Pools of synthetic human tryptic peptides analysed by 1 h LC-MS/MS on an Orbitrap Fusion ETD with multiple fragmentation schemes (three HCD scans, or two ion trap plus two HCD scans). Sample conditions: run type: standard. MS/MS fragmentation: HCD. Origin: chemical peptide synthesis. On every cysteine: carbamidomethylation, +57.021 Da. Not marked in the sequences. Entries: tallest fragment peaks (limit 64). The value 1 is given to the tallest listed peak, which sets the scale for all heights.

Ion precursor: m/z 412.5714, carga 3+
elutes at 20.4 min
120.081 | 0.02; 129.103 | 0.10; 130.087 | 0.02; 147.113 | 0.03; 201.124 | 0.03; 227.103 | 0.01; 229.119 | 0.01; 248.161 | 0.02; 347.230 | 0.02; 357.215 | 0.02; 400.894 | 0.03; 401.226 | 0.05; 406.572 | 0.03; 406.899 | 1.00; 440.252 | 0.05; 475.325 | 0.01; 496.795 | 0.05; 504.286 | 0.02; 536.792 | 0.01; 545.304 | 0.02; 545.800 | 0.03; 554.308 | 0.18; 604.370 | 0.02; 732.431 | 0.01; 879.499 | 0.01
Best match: KDIFQEKVTK, 0.99
Mods: none
Elemental formula: C56H94N14O17
Bond coverage: 9 of 9
Order not shown by the fragments: none
Explained peaks: y1 +K 147.113, y2 +T 248.161, y3 +V 347.230, y4 +K 475.325, y5 +E 604.370, y6 +Q 732.431, y7 +F 879.499, y7^2 440.252, y8^2 +I 496.795, y9^2 +D 554.308, b3 +KDI 357.215, b4 +F 504.286, b9^2 545.304, y1-H2O 129.103, y1-NH3 130.087, y9-NH3^2 545.800, b2-NH3 227.103, b9-NH3^2 536.792, precursor-H2O^3 406.572, precursor-NH3^3 406.899, internal-VT 201.124, internal-DI 229.119, imm(F) 120.081